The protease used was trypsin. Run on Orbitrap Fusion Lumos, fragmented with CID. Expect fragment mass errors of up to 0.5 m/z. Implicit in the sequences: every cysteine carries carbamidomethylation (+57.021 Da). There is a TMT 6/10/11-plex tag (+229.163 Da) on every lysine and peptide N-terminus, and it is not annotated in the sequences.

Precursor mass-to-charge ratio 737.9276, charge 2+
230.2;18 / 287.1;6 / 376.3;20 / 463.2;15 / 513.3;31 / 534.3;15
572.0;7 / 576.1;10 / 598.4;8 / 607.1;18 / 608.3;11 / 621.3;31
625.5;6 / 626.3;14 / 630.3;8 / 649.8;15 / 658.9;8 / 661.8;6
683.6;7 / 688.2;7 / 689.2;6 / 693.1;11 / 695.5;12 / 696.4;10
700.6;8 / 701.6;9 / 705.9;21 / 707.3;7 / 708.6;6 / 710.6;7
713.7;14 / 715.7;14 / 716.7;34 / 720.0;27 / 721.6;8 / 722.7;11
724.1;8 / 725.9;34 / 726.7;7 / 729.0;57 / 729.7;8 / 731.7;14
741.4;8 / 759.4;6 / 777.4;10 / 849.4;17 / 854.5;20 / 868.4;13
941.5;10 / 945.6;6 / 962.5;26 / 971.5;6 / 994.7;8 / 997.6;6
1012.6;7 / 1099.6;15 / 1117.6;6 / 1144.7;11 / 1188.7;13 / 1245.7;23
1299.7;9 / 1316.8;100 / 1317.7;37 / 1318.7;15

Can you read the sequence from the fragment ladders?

Precursor (2+) at m/z 737.9276: neutral mass 1473.841 Da.

y series, C-terminal residue first, counted from water plus a proton (19.018):
y1 376.3: +357.3 = K(+229.16)
y2 463.2: +86.9 = S
y3 534.3: +71.1 = A
y4 621.3: +87.0 = S
y6 849.4: +228.1 = perhaps D + L/I, or E + V, or M + P, or N + N (order unknown)
y7 962.5: +113.1 = L/I
y9 1188.7: +226.2 = perhaps E + P, or L/I + L/I (order unknown)
Mass difference, last y ion to MH+: 286.1 = G with the terminal +229.16

b fragments, read from the N-terminus, starting with one proton (1.007):
b1 287.1: +286.1 = G with the terminal +229.16
b3 513.3: +226.2 = perhaps E + P, or L/I + L/I (order unknown)
b4 626.3: +113.0 = L/I
b5 741.4: +115.1 = D
b6 854.5: +113.1 = L/I
b7 941.5: +87.0 = S
b8 1012.6: +71.1 = A
b9 1099.6: +87.0 = S
End of the b ladder to MH+ - H2O: 357.2 = K(+229.16)

Putting the steps together: G<gap 226.2>LDLSASK. This is not a full sequence. Leu and Ile weigh the same, so both are written L.

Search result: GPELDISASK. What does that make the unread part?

226.2: PE, 226.095 by calculation
The peptide's calculated mass is 1473.844 Da.

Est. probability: 0.99
Fragment assignments:
287.1  b1
376.3  y1
463.2  y2
513.3  b3
534.3  y3
598.4  a4
621.3  y4
626.3  b4
729.0  precursor-18^2
741.4  b5
849.4  y6
854.5  b6
941.5  b7
945.6  y7-17
962.5  y7
1012.6  b8
1099.6  b9
1188.7  y9